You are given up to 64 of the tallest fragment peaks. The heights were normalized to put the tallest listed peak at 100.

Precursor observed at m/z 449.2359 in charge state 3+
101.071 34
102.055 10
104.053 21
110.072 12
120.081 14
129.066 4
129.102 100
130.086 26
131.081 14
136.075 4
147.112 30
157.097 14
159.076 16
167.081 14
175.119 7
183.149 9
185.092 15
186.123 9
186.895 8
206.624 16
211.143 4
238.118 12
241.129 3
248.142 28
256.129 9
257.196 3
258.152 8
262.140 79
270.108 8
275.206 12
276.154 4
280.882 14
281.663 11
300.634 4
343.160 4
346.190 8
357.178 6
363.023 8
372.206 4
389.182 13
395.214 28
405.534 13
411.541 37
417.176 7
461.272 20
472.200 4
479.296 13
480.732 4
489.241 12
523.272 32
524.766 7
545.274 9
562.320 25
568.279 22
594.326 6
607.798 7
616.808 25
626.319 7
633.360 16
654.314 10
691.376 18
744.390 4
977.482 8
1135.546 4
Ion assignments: 147.112 -> y1; 276.154 -> y2; 461.272 -> y4; 562.320 -> y5; 281.663 -> y5²⁺; 633.360 -> y6; 977.482 -> y9; 489.241 -> y9²⁺; 524.766 -> y10²⁺; 1135.546 -> y11; 568.279 -> y11²⁺; 616.808 -> y12²⁺; 411.541 -> y12³⁺; 211.143 -> b2; 129.102 -> y1-H2O; 130.086 -> y1-NH3; 744.390 -> y7-NH3; 372.206 -> y7-H2O²⁺; 480.732 -> y9-NH3²⁺; 607.798 -> y12-H2O²⁺; 183.149 -> a2; 238.118 -> PSA-H2O internal; 256.129 -> PSA internal; 343.160 -> PSAS internal; 472.200 -> PSASE internal; 101.071 -> imm Q; 102.055 -> imm E
Peptide: IPSASEQATGKEK
Est. probability: 0.99
Competing matches: none
Modified residues: none | Elemental formula: C56H96N16O22 | Theoretical neutral mass: 1344.6885 Da | Precursor mass error: -2.0 ppm | From protein: Cytochrome c oxidase subunit 5B, mitochondrial (TRIADDRAFT_64068, B3S274) | Neutral mass: 1344.686 Da | Order taken from the database: S5-Q7, G10-K11

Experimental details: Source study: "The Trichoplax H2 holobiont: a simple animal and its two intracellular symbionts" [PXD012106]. In terms of species, the sample is from Trichoplax sp. H2. The proteins had been digested by trypsin. For these measurements the instrument was Q Exactive and fragmentation was done by HCD.